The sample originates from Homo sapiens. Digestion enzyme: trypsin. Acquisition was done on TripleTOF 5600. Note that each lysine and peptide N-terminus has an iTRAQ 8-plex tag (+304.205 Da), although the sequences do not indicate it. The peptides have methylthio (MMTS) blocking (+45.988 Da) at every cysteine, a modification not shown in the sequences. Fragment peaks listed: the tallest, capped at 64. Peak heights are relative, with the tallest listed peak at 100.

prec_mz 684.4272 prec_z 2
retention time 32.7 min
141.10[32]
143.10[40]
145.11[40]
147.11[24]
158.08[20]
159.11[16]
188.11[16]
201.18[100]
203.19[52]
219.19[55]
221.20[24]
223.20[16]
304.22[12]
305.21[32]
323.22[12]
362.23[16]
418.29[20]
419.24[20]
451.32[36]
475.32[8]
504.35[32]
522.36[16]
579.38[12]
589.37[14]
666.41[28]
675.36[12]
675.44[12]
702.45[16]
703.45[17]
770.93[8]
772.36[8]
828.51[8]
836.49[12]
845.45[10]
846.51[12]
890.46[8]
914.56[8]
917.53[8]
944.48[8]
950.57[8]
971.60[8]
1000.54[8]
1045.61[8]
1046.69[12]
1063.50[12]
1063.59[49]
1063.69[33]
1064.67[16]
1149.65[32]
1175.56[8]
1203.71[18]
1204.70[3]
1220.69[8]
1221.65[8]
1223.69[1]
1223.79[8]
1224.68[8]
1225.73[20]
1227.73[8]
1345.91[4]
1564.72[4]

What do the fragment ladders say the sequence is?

From precursor m/z 684.4272 and charge 2+, the neutral mass comes to 1366.840 Da.

The y ladder begins at 19.018 (water plus a proton) and is read from the C-terminus:
y1 451.32: +432.30 = K(+304.21)
y2 522.36: +71.04 = A
y3 579.38: +57.02 = G
y4 666.41: +87.03 = S
Whole peptide (MH+) minus the last y ion: 701.44 = a gap, not read here

Series: b; read from: N-terminus; start: a proton (1.007):
b1 362.23: +361.22 = G with the terminal +304.21
b ion 589.37: +227.14 = a gap, perhaps A + R, or L/I + N, or Q + V
b ion 702.45: +113.08 = L/I
b ion 846.51: +144.06 = a gap, perhaps G + S
b ion 917.53: +71.02 = A
From the end of the b ladder to the whole peptide (MH+, less water): 432.31 = K(+304.21)

The steps fix G<gap 227.14>LSGAK, where a mass stands for residues that they leave open. L is written for L/I.

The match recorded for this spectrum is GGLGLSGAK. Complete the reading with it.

GLG accounts for the 227.14 gap (calc. 227.127).
The whole peptide comes to 1366.839 Da, against 1366.840 measured.

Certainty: 99%
Fragment annotation:
whole tag 305.21
b1 362.23
y1 451.32
a3 504.35
y2 522.36
y3 579.38
b4 589.37
y4 666.41
b5 702.45
b7 846.51
b8 917.53